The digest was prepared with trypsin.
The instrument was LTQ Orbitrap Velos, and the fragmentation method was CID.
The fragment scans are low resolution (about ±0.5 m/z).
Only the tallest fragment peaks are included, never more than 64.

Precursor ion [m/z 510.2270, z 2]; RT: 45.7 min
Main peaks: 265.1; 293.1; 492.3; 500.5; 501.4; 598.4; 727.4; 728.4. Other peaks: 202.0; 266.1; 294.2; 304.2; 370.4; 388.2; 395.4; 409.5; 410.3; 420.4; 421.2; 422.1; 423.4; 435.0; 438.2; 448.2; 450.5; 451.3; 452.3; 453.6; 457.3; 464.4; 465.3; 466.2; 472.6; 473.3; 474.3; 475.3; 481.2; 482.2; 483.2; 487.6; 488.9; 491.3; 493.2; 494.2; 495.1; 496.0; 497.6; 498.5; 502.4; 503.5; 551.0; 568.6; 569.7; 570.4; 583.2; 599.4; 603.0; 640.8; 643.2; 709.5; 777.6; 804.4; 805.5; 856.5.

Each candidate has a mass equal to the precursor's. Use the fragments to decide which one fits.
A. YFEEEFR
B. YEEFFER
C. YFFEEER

B
Matches among the b and y ions: 4 for A, 8 for B and 3 for C.

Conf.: 99%
Identified fragments: 304.2 -> y2 | 451.3 -> y3 | 598.4 -> y4 | 727.4 -> y5 | 856.5 -> y6 | 293.1 -> b2 | 422.1 -> b3 | 265.1 -> a2 | 501.4 -> precursor-H2O²⁺ | 452.3 -> y3 iso1 | 599.4 -> y4 iso1 | 728.4 -> y5 iso1